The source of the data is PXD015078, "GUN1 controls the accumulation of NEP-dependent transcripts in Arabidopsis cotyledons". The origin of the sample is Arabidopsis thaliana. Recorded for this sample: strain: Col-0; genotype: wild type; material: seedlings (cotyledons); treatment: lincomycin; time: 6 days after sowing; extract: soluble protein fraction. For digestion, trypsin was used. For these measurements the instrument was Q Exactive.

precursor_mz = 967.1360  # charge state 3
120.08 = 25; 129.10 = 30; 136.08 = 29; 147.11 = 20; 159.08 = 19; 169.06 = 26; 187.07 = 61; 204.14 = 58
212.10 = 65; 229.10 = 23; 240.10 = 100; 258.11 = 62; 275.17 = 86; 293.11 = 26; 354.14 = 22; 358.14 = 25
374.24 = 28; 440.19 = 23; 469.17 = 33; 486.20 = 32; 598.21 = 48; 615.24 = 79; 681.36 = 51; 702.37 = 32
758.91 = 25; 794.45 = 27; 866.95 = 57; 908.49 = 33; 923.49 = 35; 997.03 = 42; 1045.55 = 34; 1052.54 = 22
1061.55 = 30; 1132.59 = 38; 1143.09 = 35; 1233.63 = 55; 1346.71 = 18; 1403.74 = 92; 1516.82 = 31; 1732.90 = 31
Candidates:
  (+42.01)-GSANNEYEFLSEIGLTSHNLGSYVAGK (confidence 0.99)
Modified residues: acetylation on the N-terminus; Elemental formula: C127H191N33O45; Theoretical neutral mass: 2898.3672 Da; Precursor error: +6.5 ppm; Intensity explained: 96%; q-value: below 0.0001; Stretches of unproven order: G1-S2, S11-E12, G21-Y23
Fragment matches:
120.08 = 25 "Imm-F"; 129.10 = 30 "y1-18"; 136.08 = 29 "Imm-Y"; 147.11 = 20 "y1"; 159.08 = 19 "a2"; 169.06 = 26 "b2-18"; 187.07 = 61 "b2"; 204.14 = 58 "y2"
212.10 = 65 "none"; 229.10 = 23 "internal-NN"; 240.10 = 100 "b3-18"; 258.11 = 62 "b3"; 275.17 = 86 "y3"; 293.11 = 26 "internal-EY"; 354.14 = 22 "b4-18"; 358.14 = 25 "internal-NNE"
374.24 = 28 "y4"; 440.19 = 23 "internal-YEF"; 469.17 = 33 "b5-17"; 486.20 = 32 "b5"; 598.21 = 48 "b6-17"; 615.24 = 79 "b6"; 681.36 = 51 "y7"; 702.37 = 32 "y14^2"
758.91 = 25 "y15^2"; 794.45 = 27 "y8"; 866.95 = 57 "y17^2"; 908.49 = 33 "y9"; 923.49 = 35 "y18^2"; 997.03 = 42 "y19^2"; 1045.55 = 34 "y10"; 1052.54 = 22 "y20-18^2"
1061.55 = 30 "y20^2"; 1132.59 = 38 "y11"; 1143.09 = 35 "y21^2"; 1233.63 = 55 "y12"; 1346.71 = 18 "y13"; 1403.74 = 92 "y14"; 1516.82 = 31 "y15"; 1732.90 = 31 "y17"